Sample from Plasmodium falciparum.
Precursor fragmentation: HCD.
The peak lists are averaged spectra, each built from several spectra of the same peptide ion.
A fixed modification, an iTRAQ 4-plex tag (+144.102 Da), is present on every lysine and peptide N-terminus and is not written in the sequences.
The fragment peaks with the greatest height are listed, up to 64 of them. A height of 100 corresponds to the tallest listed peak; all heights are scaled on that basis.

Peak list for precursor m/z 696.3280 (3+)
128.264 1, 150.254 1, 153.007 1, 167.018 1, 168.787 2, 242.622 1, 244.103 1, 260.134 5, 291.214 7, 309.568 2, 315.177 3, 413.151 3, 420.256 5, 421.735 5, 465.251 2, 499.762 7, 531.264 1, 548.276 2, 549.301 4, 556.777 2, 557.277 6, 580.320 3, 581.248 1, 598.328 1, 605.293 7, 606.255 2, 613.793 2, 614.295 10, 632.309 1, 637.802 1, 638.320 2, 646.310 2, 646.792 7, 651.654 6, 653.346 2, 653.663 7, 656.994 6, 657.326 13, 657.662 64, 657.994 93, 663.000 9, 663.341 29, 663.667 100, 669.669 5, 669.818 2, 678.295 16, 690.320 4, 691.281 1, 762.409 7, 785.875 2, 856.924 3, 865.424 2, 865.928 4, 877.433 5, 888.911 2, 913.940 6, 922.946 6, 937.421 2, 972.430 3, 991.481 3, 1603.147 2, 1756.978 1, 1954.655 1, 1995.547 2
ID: DYFKSS(+79.97)NDVNEEK (probable); or DYFKS(+79.97)SNDVNEEK (unlikely)
The doubt is over which residue is modified.
Monoisotopic mass: 2085.9622 Da; Explained intensity: 39%; Bond coverage: 10 of 12
Ion assignments, taking the likeliest candidate: 260.134 b1+; 291.214 y1+; 420.256 y2+; 421.735 b4++; 465.251 b5++; 499.762 b6-H3PO4++; 549.301 y3+; 556.777 b7-H3PO4++; 614.295 b8-H3PO4++; 646.310 y4-NH3+; 663.341 y4+; 663.667 precursor-H3PO4+++; 690.320 precursor-H2O+++; 762.409 y5+; 865.424 y12-H3PO4++; 877.433 y6+; 991.481 y7+